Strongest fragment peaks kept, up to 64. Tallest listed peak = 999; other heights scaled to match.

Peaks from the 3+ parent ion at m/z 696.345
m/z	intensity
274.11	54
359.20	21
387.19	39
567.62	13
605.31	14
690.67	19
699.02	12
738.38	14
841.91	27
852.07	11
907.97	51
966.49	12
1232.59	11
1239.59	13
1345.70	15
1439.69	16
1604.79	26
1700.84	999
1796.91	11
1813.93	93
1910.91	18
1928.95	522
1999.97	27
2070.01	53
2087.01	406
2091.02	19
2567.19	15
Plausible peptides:
1) SADLPEELRLNEQ[+0.9840]ETVDK: 0.40
2) SADLPEELRLN[+0.9840]EQETVDK: 0.40
Fragment matches (first sequence): 274.11: b3 | 387.19: b4 | 605.31: y15^3 | 690.67: p-NH3^3 | 1345.70: y11 | 1700.84: y14 | 1796.91: y15-NH3 | 1813.93: y15 | 1928.95: y16 | 2087.01: p

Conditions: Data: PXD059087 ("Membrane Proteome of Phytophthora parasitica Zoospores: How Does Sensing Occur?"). The biological source of the sample is Phytophthora nicotianae. Flagella and cell bodies separated, membrane proteins enriched (Mem-PER kit), SDS-PAGE gel bands trypsin-digested, C18 desalted; nanoElute C18 Aurora column, timsTOF Pro, positive DDA-PASEF, PEAKS label-free quantification. Conditions of this sample: material: zoospore flagella membrane fraction; time: zoospore stage; medium: V8 liquid medium, then 2% water agar for 7 days, zoospores released in water; extract: membrane-enriched (Mem-PER), SDS-PAGE gel band in-gel tryptic digest. Proteolytic enzyme: trypsin. Analysis was carried out on timsTOF Pro.